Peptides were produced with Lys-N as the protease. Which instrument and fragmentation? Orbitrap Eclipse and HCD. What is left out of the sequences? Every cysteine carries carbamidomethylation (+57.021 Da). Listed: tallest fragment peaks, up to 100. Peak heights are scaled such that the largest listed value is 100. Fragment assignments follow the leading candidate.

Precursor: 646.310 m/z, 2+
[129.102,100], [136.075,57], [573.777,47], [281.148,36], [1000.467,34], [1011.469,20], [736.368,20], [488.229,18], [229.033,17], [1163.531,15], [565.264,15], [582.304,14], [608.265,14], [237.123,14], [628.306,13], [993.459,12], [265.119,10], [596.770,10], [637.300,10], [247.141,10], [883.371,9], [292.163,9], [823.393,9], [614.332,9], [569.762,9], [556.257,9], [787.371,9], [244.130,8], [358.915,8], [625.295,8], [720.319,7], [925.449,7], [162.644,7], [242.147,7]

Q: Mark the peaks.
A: 281.148 y2 | 556.257 y5 | 1000.467 y9 | 1163.531 y10 | 292.163 b2 | 608.265 b5 | 736.368 b6 | 823.393 b7 | 1011.469 b9 | 993.459 b9-H2O | 637.300 precursor-H2O++ | 237.123 int TY-CO | 244.130 int DK | 265.119 int TY | 136.075 immonium Y

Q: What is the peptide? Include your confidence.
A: KYNSDKSSTYV 99%